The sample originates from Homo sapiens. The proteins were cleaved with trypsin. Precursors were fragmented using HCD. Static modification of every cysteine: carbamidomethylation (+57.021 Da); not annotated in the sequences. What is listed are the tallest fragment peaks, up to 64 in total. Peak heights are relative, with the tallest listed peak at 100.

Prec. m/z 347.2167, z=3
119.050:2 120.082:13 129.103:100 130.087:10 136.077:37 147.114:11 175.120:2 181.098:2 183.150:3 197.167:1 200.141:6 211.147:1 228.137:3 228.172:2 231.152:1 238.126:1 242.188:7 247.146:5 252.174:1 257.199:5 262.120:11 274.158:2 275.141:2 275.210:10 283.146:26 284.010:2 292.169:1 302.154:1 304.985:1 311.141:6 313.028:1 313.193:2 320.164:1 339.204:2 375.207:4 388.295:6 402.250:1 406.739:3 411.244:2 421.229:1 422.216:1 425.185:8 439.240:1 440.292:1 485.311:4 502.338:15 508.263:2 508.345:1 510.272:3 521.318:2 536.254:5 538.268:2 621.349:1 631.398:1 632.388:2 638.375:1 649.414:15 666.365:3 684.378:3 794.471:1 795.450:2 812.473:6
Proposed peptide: none found
Observed mass: 1038.628 Da